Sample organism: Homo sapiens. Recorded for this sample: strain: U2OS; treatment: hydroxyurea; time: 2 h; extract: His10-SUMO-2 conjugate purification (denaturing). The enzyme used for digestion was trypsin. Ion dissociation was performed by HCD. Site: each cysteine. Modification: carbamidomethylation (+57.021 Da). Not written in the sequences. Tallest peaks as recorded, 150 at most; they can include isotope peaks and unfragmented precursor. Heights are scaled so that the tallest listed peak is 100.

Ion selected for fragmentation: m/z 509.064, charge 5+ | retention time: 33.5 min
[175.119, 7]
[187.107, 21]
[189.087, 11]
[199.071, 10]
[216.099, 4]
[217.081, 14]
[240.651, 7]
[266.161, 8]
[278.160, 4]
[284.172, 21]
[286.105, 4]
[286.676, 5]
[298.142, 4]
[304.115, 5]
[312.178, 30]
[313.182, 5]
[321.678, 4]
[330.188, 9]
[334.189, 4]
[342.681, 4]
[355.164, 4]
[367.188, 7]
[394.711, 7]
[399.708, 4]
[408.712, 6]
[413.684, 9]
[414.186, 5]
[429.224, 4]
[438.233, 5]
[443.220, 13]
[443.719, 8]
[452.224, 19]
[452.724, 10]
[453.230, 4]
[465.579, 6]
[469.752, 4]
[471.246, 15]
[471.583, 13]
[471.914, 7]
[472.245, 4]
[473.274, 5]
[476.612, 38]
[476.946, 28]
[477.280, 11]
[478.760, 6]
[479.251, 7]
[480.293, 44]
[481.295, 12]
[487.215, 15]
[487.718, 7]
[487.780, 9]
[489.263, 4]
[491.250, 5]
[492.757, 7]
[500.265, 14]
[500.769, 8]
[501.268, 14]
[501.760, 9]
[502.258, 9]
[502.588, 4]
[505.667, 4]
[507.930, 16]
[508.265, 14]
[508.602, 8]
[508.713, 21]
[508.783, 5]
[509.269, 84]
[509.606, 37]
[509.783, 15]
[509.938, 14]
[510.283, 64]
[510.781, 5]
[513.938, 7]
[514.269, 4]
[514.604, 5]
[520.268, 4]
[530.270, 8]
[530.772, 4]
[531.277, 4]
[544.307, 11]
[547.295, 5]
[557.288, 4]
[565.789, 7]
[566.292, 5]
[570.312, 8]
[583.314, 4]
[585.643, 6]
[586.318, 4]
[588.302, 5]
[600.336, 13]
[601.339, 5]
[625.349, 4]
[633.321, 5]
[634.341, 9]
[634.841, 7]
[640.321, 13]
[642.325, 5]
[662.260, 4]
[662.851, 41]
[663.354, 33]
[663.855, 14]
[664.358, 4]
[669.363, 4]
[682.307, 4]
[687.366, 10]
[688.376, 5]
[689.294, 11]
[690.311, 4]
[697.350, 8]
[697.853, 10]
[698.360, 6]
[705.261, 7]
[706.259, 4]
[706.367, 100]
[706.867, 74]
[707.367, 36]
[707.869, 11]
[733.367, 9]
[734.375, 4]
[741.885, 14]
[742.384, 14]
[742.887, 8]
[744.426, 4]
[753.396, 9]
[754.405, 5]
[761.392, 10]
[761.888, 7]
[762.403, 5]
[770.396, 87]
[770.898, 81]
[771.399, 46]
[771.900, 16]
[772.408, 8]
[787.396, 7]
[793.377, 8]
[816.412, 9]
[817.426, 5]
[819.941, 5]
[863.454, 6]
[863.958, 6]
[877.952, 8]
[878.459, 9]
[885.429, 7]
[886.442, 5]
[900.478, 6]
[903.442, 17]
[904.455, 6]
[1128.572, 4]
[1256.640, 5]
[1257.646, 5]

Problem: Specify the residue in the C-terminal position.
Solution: Lysine, i.e. K.

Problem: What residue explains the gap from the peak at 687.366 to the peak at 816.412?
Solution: The spacing comes out at 129.046. That corresponds to glutamate (E), residue mass 129.043.

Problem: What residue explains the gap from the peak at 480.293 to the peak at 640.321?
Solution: The distance between the peaks is 160.028, which fits the residue mass of cysteine (C) with carbamidomethylation, 160.031.

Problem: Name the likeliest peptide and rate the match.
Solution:
1) KKEDVSESVGASGQRPVFCPVHK	99%

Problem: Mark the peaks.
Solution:
284.172  y2
480.293  y4
240.651  y4++
640.321  y5
787.396  y6
570.312  y9++
634.341  y10++
662.851  y11++
706.367  y12++
471.246  y12+++
741.885  y13++
770.396  y14++
513.938  y14+++
819.941  y15++
863.454  y16++
501.268  b4
600.336  b5
687.366  b6
816.412  b7
408.712  b7++
903.442  b8
452.224  b8++
501.760  b9++
530.270  b10++
565.789  b11++
520.268  b15+++
877.952  b17++
585.643  b17+++
266.161  y2-H2O
697.853  y12-NH3++
733.367  y13-NH3++
761.392  y14-H2O++
583.314  b5-NH3
669.363  b6-H2O
399.708  b7-H2O++
885.429  b8-H2O
443.220  b8-H2O++
492.757  b9-H2O++
473.274  a4
187.107  internal VS
189.087  internal SE-CO
199.071  internal SE-H2O
216.099  internal GAS
217.081  internal SE
286.105  internal SES-H2O
304.115  internal SES
334.189  internal PVH
429.224  internal SGQR
472.245  internal KEDV
443.719  b8-H2O++ M+1
452.724  b8++ M+1
453.230  b8++ M+2
471.583  y12+++ M+1
471.914  y12+++ M+2
481.295  y4 M+1
502.258  b9++ M+1
514.269  y14+++ M+1
514.604  y14+++ M+2
530.772  b10++ M+1
531.277  b10++ M+2
566.292  b11++ M+1
601.339  b5 M+1
634.841  y10++ M+1
663.354  y11++ M+1
663.855  y11++ M+2
664.358  y11++ M+3
698.360  y12-NH3++ M+1
706.867  y12++ M+1
707.367  y12++ M+2
707.869  y12++ M+3
742.384  y13++ M+1
742.887  y13++ M+2
761.888  y14-H2O++ M+1
770.898  y14++ M+1
771.399  y14++ M+2
771.900  y14++ M+3
863.958  y16++ M+1
878.459  b17++ M+1

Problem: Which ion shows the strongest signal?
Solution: Peak at m/z 706.367, assigned y12++: the last 12 residues (SGQRPVFCPVHK), charge 2+.

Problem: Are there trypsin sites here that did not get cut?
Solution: missed=2; after K1 and K2.

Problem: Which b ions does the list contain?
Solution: b4, b5, b6, b7, b8, b9, b10, b11, b15 and b17.

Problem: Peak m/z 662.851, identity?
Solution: m/z: 662.851 | Ion: y11++ | Description: the last 11 residues (GQRPVFCPVHK), charge 2+